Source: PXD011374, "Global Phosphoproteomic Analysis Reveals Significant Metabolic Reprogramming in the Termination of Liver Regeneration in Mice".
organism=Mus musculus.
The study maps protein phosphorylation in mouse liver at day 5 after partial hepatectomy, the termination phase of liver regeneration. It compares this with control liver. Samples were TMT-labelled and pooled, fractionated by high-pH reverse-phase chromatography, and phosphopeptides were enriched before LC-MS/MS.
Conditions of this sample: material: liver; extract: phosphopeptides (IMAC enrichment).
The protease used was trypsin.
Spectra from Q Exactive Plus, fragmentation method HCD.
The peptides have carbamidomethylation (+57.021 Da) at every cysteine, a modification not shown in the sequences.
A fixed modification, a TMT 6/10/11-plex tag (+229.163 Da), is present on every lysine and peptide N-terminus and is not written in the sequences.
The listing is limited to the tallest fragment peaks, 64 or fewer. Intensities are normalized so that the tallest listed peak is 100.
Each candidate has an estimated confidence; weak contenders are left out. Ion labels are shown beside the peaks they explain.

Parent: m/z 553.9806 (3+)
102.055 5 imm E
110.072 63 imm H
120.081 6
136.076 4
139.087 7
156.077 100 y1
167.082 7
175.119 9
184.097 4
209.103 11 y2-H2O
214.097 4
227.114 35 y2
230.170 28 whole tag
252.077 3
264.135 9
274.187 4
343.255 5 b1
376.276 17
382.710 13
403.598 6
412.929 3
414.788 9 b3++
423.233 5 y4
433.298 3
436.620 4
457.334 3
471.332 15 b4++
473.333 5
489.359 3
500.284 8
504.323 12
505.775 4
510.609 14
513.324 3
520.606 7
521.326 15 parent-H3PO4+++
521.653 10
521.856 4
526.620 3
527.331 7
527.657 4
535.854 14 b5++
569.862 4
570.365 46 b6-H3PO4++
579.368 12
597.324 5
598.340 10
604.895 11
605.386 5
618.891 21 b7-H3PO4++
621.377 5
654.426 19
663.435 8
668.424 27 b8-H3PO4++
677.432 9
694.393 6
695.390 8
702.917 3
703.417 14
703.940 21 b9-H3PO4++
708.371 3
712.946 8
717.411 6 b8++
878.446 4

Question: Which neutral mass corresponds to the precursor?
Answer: 1658.920 Da; that is (m/z − 1.00728) times 3.

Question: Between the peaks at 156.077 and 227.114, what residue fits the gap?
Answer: The gap is 71.037, which matches alanine (A), residue mass 71.037.

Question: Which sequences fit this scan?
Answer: LQKLES[Phospho]PVAH - confident, 99%